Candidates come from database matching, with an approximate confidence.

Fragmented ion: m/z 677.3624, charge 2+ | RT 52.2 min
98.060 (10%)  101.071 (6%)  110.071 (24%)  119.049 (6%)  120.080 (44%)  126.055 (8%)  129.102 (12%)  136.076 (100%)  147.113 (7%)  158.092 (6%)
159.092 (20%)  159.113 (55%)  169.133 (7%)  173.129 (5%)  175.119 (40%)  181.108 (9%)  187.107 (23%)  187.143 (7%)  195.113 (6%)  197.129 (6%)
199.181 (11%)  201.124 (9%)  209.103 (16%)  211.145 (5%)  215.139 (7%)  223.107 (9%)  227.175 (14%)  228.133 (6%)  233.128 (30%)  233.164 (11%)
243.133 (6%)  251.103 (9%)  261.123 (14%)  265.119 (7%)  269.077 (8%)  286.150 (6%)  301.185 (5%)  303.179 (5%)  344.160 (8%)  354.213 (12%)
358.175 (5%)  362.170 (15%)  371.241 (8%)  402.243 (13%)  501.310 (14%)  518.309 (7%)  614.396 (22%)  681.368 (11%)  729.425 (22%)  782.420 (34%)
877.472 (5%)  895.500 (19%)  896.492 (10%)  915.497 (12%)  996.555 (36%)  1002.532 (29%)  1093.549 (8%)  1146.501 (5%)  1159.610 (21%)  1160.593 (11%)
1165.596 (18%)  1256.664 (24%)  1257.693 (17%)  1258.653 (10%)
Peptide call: PPYTITYFPVR
How sure: confident
Other possibilities: none
Modified residues: none
Chemical formula: C67H96N14O16
Monoisotopic mass: 1352.7129 Da
Error: -1.9 ppm
Matched intensity: 40%
Bond coverage: 9 of 10
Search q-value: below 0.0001
Measured neutral mass: 1352.710 Da
Ions assigned: 120.080 is immonium F; 136.076 is immonium Y; 158.092 is y1-NH3; 175.119 is y1; 195.113 is b2; 344.160 is int(PYT-H2O); 354.213 is y3-NH3; 358.175 is b3; 362.170 is int(PYT); 371.241 is y3; 518.309 is y4; 681.368 is y5; 782.420 is y6; 895.500 is y7; 996.555 is y8; 1159.610 is y9; 1256.664 is y10
Further peaks fit a co-eluting peptide: SVYSWDIVVQR/2 at m/z 676.35, with 187.107 is b2; 303.179 is y2; 402.243 is y3; 501.310 is y4; 614.396 is y5; 729.425 is y6; 915.497 is y7; 1002.532 is y8; 1165.596 is y9

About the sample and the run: Sample source (organism): Canis lupus familiaris. Recorded for this sample: strain: MDCK; material: cells; genotype: FLAG-tagged ASK1 stable expression with tetracycline-inducible Scrib shRNA; extract: biotin switch, anti-FLAG immunoprecipitation of ASK1, trypsin digest. Protein digestion was performed with trypsin. Data were collected on Q Exactive.